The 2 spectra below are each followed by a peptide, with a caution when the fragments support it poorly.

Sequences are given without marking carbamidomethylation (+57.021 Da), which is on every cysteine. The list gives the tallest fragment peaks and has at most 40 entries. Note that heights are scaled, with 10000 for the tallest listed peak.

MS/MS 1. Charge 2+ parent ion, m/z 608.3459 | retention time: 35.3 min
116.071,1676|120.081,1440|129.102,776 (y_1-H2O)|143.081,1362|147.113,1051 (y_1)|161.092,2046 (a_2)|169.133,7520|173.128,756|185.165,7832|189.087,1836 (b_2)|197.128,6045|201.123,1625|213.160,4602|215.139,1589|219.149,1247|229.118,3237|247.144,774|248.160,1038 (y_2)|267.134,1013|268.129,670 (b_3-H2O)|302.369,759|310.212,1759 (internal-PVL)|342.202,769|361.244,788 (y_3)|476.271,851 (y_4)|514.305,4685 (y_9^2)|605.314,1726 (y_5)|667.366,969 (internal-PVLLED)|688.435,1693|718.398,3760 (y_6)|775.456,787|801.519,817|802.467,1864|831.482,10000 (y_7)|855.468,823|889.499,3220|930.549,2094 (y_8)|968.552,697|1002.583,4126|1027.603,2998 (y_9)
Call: STPVLLEDITK, 99%
PTMs: none | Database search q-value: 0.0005 | Cleavage: one end was not made by the enzyme | Stretches of unproven order: S1-T2

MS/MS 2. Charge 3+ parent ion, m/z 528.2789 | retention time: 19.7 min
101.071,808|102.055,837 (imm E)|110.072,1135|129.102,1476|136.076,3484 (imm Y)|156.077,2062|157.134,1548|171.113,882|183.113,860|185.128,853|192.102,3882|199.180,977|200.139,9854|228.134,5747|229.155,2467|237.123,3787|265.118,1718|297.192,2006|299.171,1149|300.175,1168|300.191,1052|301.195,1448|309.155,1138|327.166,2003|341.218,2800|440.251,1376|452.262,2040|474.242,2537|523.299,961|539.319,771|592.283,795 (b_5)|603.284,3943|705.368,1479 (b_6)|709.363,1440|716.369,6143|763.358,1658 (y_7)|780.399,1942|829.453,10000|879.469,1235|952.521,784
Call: RNYGTLIGETTAER picked at isotope +2, 50% or another sequence or form, 50%

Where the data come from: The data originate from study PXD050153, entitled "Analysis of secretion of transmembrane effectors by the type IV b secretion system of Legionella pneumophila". Sample origin: Legionella pneumophila. Proteolysis was carried out with trypsin. Tandem mass spectra were obtained on Q Exactive by means of HCD fragmentation.